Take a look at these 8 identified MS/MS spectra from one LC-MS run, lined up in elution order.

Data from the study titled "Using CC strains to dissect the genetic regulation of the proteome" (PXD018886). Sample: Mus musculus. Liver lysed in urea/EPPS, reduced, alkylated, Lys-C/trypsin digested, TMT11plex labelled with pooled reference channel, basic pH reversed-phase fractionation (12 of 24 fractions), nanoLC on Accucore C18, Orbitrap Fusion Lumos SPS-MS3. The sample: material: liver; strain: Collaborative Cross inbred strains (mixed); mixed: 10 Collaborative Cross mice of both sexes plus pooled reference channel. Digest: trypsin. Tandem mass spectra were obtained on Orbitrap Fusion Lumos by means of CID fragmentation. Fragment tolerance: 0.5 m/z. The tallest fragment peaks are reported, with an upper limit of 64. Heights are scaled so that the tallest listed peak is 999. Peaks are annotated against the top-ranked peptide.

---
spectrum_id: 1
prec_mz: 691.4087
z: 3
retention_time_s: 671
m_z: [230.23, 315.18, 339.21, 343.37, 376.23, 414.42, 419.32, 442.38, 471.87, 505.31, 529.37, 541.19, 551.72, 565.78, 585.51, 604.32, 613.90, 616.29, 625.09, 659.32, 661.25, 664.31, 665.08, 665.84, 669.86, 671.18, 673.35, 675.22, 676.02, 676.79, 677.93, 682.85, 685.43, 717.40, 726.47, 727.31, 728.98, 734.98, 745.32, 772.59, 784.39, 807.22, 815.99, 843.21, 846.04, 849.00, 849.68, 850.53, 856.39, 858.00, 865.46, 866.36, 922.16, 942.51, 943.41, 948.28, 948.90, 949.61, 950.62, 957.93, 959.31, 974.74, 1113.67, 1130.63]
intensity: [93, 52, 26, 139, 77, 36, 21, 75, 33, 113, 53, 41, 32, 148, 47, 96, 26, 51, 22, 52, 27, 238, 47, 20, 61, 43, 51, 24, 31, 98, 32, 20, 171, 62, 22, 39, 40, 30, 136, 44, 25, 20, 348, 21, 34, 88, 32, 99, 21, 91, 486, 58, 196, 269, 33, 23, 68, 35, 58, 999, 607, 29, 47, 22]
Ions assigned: 376.23 y1, 505.31 y2, 604.32 y3, 717.40 y4, 942.51 y6, 613.90 y8 2+, 664.31 y9 2+, 728.98 y10 2+, 772.59 y11 2+, 815.99 y12 2+, 865.46 y13 2+, 343.37 b1, 442.38 b2, 529.37 b3, 616.29 b4, 745.32 b5, 1130.63 b8, 565.78 b8 2+, 734.98 b11 2+, 784.39 b12 2+, 849.00 b13 2+, 315.18 a1, 685.43 precursor-H2O 3+, 943.41 y6 isotope
Best candidate: (+229.16)-LVSSETQRPQLVEK(+229.16)
Confidence: 99%
Competing matches: n/a
Theoretical neutral mass: 2071.2043 Da; Matched intensity: 46%

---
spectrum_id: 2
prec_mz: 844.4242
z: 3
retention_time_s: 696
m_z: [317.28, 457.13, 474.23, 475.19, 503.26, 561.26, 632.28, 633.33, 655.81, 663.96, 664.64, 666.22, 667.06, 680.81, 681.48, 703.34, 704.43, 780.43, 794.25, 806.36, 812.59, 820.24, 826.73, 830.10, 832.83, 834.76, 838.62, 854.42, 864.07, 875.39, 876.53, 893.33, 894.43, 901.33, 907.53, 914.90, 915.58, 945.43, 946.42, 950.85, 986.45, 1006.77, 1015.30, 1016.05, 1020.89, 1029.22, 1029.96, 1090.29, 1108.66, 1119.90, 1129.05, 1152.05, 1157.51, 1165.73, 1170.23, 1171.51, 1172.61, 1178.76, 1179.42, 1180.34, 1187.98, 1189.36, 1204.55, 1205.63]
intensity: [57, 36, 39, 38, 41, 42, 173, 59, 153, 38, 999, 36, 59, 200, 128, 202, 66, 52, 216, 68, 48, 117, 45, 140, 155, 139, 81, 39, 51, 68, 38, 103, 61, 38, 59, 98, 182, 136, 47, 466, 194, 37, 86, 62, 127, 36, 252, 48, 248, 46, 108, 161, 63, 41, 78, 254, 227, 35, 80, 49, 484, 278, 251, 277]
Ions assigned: 474.23 y4, 561.26 y5, 703.34 y7, 945.43 y9, 1171.51 y11, 664.64 y12 2+, 820.24 y15 2+, 1015.30 y19 2+, 503.26 b2, 806.36 b5, 893.33 b6, 1204.55 b9, 680.81 b10 2+, 794.25 b12 2+, 914.90 b14 2+, 986.45 b16 2+, 1029.96 b17 2+, 1129.05 b19 2+, 854.42 y16-H2O 2+, 875.39 b6-H2O, 632.28 y6 or b3, 655.81 y12-NH3 2+ or y12-H2O 2+, 950.85 y18 2+ or b15 2+, 838.62 precursor-H2O 3+, 704.43 y7 isotope, 876.53 b6-H2O isotope, 894.43 b6 isotope, 946.42 y9 isotope, 1172.61 y11 isotope
Best candidate: (+229.16)-SWESSSPVDRPELEAASPTTR
Confidence: 99%
Competing matches: n/a
Theoretical neutral mass: 2530.2502 Da; Matched intensity: 58%

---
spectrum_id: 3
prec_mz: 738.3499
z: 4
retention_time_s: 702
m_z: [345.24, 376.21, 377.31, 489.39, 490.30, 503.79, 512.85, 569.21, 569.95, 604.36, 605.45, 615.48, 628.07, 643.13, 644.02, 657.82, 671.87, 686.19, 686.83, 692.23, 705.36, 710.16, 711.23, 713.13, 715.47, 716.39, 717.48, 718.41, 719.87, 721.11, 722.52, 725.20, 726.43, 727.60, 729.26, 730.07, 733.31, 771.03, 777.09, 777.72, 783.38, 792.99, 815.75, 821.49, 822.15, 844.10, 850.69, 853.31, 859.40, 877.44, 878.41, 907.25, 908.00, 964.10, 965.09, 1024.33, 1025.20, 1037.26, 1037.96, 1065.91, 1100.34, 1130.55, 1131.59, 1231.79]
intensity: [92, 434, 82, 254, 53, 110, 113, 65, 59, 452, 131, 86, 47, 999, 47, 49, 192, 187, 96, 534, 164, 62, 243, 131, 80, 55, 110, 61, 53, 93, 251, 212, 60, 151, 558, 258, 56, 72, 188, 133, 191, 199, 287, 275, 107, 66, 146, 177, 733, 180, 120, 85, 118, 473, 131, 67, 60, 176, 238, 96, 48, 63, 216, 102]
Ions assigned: 376.21 y1, 489.39 y2, 604.36 y3, 733.31 y4, 877.44 y6, 1024.33 y7, 512.85 y7 2+, 569.21 y8 2+, 345.24 b1, 615.48 b9 2+, 671.87 b10 2+, 792.99 b12 2+, 907.25 b14 2+, 964.10 b15 2+, 1065.91 b17 2+, 1231.79 b20 2+, 715.47 y4-H2O, 850.69 b13 2+ or y20 3+, 377.31 y1 isotope, 490.30 y2 isotope, 605.45 y3 isotope, 878.41 y6 isotope
Best candidate: (+229.16)-DGTSHPNMC(+57.02)LQNDNLM(+15.99)GSEDLK(+229.16)
Confidence: 99%
Competing matches: n/a
Theoretical neutral mass: 2949.3672 Da; Matched intensity: 31%

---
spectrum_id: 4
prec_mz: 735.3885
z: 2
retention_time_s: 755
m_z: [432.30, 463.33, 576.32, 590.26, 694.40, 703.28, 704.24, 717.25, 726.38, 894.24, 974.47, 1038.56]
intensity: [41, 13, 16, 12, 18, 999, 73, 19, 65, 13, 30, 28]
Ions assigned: 463.33 y2, 576.32 y3, 1038.56 y6, 432.30 b2, 726.38 precursor-H2O 2+
Best candidate: (+229.16)-SDWM(+15.99)ELSK(+229.16)
Confidence: 90%
Competing matches: n/a
Theoretical neutral mass: 1468.7638 Da; Matched intensity: 12%

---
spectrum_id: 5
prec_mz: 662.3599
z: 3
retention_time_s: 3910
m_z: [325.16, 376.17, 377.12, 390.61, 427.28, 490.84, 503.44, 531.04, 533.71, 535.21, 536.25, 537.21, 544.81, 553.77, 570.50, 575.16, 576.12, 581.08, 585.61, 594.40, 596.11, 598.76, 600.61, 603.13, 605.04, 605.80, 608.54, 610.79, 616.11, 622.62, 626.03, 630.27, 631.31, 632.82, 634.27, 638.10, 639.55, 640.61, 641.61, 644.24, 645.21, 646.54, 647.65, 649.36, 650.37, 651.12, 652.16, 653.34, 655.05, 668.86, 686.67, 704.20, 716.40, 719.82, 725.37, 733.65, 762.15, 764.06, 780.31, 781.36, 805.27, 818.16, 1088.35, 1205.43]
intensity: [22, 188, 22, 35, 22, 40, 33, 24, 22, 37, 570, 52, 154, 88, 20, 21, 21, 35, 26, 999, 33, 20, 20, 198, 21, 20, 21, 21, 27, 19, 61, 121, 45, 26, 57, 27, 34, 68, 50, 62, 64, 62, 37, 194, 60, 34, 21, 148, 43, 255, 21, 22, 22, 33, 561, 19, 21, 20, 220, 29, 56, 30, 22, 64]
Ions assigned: 376.17 y1, 536.25 y2, 649.36 y3, 780.31 y4, 390.61 y4 2+, 490.84 y6 2+, 553.77 b8 2+, 603.13 b9 2+, 668.86 b10 2+, 725.37 b11 2+, 805.27 b12 2+, 544.81 b8-H2O 2+, 594.40 b9-H2O 2+, 377.12 y1 isotope, 537.21 y2 isotope, 650.37 y3 isotope, 781.36 y4 isotope
Best candidate: (+229.16)-SQTLSQMTVMLC(+57.02)K(+229.16)
Confidence: 90%
Competing matches: n/a
Theoretical neutral mass: 1984.0561 Da; Matched intensity: 68%

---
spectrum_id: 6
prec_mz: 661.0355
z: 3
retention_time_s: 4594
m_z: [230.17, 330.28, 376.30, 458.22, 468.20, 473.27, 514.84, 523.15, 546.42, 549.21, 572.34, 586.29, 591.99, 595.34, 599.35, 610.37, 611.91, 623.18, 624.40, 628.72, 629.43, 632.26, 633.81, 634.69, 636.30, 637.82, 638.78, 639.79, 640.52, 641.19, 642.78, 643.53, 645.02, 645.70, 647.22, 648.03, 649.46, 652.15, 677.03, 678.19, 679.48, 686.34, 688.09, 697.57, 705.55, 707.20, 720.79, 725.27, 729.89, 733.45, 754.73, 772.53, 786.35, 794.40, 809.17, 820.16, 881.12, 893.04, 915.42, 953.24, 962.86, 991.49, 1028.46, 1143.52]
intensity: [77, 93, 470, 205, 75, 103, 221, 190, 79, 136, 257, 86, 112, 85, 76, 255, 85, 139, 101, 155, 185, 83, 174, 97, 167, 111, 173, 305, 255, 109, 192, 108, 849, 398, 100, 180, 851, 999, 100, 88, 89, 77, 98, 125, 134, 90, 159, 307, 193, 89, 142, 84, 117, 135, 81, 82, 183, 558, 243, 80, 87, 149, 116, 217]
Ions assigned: 376.30 y1, 523.15 y2, 610.37 y3, 725.27 y4, 953.24 y6, 705.55 y10 2+, 786.35 b5, 915.42 b6, 458.22 b6 2+, 1028.46 b7, 514.84 b7 2+, 1143.52 b8, 628.72 b9 2+, 686.34 b10 2+, 729.89 b11 2+, 707.20 y4-H2O, 468.20 y6-H2O 2+, 572.34 b3 or b8 2+
Best candidate: (+229.16)-TLQTLEIDLDSM(+15.99)K(+229.16)
Confidence: 99%
Competing matches: n/a
Theoretical neutral mass: 1980.0855 Da; Matched intensity: 28%

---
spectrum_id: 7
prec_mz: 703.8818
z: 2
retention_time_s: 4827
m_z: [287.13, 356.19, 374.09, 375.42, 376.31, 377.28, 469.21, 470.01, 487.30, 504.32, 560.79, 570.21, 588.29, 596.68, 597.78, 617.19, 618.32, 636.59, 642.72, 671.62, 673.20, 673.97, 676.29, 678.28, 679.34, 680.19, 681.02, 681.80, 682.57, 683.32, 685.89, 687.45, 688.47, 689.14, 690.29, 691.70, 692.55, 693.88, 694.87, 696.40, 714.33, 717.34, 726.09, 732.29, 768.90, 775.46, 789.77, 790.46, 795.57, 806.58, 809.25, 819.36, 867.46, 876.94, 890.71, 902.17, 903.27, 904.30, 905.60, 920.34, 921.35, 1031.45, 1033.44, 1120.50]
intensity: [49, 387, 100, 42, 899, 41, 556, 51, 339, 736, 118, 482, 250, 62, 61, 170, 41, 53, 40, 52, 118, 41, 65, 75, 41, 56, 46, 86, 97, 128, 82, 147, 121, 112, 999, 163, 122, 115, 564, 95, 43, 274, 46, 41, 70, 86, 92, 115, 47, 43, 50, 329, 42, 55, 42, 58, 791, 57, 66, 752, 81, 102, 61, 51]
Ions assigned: 376.31 y1, 504.32 y2, 690.29 y3, 819.36 y4, 920.34 y5, 1033.44 y6, 1120.50 y7, 560.79 y7 2+, 617.19 y8 2+, 287.13 b2, 374.09 b3, 487.30 b4, 588.29 b5, 717.34 b6, 903.27 b7, 1031.45 b8, 356.19 b3-H2O, 469.21 b4-H2O, 570.21 b5-H2O, 694.87 precursor-H2O 2+, 377.28 y1 isotope, 904.30 b7 isotope, 921.35 y5 isotope
Best candidate: (+42.01)-MISITEWQK(+229.16)
Confidence: 99%
Competing matches: n/a
Theoretical neutral mass: 1405.7478 Da; Matched intensity: 73%

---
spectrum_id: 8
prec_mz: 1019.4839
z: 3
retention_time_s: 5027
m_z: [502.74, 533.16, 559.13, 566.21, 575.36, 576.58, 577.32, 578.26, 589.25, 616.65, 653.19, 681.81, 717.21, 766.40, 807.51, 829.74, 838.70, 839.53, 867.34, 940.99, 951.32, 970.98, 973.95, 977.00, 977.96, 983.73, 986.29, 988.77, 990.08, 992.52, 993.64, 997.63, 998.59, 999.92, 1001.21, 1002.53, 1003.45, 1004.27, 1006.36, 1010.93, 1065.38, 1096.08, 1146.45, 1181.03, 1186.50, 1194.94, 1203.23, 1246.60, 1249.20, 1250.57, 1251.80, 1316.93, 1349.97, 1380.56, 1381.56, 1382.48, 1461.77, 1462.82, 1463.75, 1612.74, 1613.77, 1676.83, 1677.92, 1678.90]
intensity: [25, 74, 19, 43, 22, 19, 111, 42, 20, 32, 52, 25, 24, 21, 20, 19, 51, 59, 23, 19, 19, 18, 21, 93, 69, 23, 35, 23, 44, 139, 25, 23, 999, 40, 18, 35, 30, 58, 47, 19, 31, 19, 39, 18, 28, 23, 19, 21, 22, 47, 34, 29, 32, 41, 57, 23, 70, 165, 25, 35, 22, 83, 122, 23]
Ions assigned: 566.21 y4, 653.19 y5, 766.40 y6, 867.34 y7, 502.74 y8 2+, 1676.83 y14, 717.21 b4, 1065.38 b7, 1380.56 b10
Best candidate: (+229.16)-ENPM(+15.99)ANYTTIPTEVMDHTISPFM(+15.99)R
Confidence: 90%
Competing matches: n/a
Theoretical neutral mass: 3055.4292 Da; Matched intensity: 10%